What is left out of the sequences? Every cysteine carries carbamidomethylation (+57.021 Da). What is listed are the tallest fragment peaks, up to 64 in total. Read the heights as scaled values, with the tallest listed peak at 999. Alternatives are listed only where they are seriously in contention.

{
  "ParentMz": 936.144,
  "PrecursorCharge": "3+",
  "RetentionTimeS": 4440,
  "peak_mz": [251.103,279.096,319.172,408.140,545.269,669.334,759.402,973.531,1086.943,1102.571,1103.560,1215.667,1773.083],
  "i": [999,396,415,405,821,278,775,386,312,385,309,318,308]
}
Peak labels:
y3 +GSR 319.172
y5 +PE 545.269
y7 +LT 759.402
y9 +TL 973.531
y10 +E 1102.571
y11 +I 1215.667
b2 +DY 279.096
b3 +E 408.140
a2 251.103
Candidate peptides: {"DYEVDATLKSLNNQIETLLTPEGSR": 0.90}
Intensity explained: 80%

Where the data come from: Biological source: Rattus rattus. Sample details: material: limb bone; extract: acid-insoluble guanidine hydrochloride extract. The sample was digested using trypsin. Instrument of acquisition: Q Exactive HF.